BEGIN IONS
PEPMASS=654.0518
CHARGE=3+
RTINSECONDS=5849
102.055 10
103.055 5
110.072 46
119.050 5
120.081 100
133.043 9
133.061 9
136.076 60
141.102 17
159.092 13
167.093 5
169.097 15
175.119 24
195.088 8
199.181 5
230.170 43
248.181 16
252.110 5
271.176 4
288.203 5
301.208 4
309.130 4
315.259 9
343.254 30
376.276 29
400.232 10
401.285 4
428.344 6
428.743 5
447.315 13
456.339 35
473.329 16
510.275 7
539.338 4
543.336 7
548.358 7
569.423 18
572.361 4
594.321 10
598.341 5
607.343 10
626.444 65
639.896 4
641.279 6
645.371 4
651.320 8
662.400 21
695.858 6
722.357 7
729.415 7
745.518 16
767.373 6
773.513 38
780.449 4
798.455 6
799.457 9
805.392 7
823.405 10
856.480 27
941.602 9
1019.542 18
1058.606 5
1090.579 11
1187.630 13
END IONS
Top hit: [TMT6plex]-LIIGFPAYGHNFILR
Confidence: firm, 99%
Modifications: a TMT 6/10/11-plex tag on the N-terminus; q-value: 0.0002; Protein match: Acidic mammalian chitinase (CHIA, Q95M17); Position in protein: 260-274; Taxon: Bos taurus; Residues the ladder does not order: none
Peak assignments:
| m/z | ion |
|---|---|
| 175.119 | y1 |
| 288.203 | y2 |
| 401.285 | y3 |
| 548.358 | y4 |
| 662.400 | y5 |
| 799.457 | y6 |
| 400.232 | y6++ |
| 856.480 | y7 |
| 428.743 | y7++ |
| 1019.542 | y8 |
| 510.275 | y8++ |
| 1090.579 | y9 |
| 1187.630 | y10 |
| 594.321 | y10++ |
| 343.254 | b1 |
| 456.339 | b2 |
| 569.423 | b3 |
| 626.444 | b4 |
| 773.513 | b5 |
| 941.602 | b7 |
| 271.176 | y2-NH3 |
| 645.371 | y5-NH3 |
| 315.259 | a1 |
| 428.344 | a2 |
| 745.518 | a5 |
| 141.102 | internal PA-CO |
| 167.093 | internal GH-CO |
| 169.097 | internal PA |
| 195.088 | internal GH |
| 252.110 | internal HN |
| 309.130 | internal GHN |
| 110.072 | H immonium |
| 120.081 | F immonium |
| 136.076 | Y immonium |
| 230.170 | tag ion |

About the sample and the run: Sample organism: Bos taurus. Proteolytic enzyme: trypsin. For these measurements the instrument was Q Exactive.